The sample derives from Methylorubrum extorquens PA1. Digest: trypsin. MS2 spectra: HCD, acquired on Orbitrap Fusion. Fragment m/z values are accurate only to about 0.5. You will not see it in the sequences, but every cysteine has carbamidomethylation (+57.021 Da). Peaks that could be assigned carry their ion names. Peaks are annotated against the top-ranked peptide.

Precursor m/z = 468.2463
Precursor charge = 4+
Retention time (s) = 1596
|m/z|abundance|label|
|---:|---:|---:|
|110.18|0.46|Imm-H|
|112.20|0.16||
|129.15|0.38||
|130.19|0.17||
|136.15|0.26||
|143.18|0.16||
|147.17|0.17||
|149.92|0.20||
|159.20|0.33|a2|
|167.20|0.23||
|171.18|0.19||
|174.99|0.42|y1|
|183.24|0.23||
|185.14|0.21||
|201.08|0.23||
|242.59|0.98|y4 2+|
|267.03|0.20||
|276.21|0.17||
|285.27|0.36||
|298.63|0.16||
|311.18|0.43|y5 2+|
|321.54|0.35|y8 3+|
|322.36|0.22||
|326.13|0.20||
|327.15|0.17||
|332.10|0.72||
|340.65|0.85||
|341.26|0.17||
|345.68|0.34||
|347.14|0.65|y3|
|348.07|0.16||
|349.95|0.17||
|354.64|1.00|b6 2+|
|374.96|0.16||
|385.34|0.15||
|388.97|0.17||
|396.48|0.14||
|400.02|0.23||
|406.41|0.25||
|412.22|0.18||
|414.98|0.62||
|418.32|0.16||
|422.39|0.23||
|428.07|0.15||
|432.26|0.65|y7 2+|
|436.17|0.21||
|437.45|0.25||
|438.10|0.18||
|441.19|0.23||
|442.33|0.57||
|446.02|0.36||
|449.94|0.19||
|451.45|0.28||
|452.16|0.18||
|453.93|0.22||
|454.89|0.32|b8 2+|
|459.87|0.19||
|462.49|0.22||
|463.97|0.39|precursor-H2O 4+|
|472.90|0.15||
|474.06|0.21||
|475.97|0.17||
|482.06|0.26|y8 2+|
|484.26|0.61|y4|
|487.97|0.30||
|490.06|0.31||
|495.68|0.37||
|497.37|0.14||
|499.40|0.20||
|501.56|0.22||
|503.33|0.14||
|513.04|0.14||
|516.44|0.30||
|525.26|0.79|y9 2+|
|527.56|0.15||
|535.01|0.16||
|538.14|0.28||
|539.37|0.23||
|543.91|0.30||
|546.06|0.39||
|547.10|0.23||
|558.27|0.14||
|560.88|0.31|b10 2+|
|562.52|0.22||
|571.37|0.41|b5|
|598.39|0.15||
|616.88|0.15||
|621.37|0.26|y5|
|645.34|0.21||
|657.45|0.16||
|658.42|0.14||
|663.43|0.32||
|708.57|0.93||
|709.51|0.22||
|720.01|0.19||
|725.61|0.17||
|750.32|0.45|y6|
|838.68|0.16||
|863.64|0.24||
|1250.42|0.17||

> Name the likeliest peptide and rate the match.
1. SVRIDHLSVIEHHGDR - firm, 99%

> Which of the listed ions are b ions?
b5, b6, b8 and b10.